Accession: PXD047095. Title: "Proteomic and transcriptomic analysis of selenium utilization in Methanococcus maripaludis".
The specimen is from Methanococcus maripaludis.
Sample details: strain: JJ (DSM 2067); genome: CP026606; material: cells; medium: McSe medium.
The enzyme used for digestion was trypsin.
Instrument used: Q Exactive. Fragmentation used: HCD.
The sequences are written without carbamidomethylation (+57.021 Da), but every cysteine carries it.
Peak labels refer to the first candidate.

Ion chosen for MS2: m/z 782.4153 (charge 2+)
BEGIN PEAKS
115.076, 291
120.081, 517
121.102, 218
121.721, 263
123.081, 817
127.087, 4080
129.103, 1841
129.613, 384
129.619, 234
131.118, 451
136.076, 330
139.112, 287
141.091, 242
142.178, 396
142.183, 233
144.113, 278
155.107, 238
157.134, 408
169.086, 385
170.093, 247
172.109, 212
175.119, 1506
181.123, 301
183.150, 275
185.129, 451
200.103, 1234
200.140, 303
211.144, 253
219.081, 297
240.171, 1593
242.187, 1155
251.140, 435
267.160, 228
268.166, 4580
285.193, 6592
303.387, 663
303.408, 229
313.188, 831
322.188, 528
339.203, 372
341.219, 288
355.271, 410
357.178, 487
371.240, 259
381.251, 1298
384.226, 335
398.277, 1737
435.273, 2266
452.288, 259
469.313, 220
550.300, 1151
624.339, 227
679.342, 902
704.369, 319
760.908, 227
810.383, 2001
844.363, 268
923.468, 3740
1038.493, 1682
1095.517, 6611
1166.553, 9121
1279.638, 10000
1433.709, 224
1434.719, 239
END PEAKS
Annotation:
y1 +R	175.119
y2 +F	322.188
y3 +L	435.273
y4 +D	550.300
y5 +E	679.342
y6 +M	810.383
y7 +L	923.468
y8 +D	1038.493
y9 +G	1095.517
y10 +A	1166.553
y11 +L	1279.638
b2 +LK[Carbamyl]	285.193
b3 +L	398.277
b4 +A	469.313
y12-17	1433.709
b2-17	268.166
b3-17	381.251
b4-17	452.288
b6-17	624.339
LA-28 internal	157.134
LA internal	185.129
LAGD internal	357.178
imm F	120.081
y12-17 isotope	1434.719
Potential peptides:
#1 LK[Carbamyl]LAGDLMEDLFR, probable, 85%
Molecular formula: C69H114N18O21S
Precursor error: +2.2 ppm
Precursor neutral mass: 1562.816 Da
Residues whose order the peaks leave open: L1-K2